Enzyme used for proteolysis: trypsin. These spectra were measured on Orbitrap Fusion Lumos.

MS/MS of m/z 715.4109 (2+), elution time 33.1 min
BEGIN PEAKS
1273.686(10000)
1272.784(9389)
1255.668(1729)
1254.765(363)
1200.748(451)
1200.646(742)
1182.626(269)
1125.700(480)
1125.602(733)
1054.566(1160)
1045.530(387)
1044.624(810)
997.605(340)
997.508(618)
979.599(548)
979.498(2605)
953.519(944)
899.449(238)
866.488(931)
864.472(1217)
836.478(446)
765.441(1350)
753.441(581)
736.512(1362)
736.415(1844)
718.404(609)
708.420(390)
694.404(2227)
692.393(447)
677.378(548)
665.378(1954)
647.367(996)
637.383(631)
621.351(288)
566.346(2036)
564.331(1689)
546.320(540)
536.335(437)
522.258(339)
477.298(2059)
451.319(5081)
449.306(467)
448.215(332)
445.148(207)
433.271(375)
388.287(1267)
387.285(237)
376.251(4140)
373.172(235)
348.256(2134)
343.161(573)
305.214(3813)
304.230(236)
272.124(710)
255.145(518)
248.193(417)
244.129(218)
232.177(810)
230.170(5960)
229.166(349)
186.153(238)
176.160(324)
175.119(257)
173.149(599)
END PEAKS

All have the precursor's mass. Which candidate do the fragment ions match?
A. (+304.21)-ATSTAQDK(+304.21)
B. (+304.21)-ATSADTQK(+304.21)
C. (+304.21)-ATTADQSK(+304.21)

Best fit: A

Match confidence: confident, 99%
Annotated peaks: 305.21 = intact tag; 348.26 = a1; 376.25 = b1; 449.31 = a2; 451.32 = y1; 477.30 = b2; 536.34 = a3; 546.32 = b3-18; 564.33 = b3; 566.35 = y2; 637.38 = a4; 647.37 = b4-18; 665.38 = b4; 677.38 = y3-17; 694.40 = y3; 708.42 = a5; 718.40 = b5-18; 736.42 = b5; 765.44 = y4; 836.48 = a6; 864.47 = b6; 866.49 = y5; 953.52 = y6; 979.50 = b7; 1054.57 = y7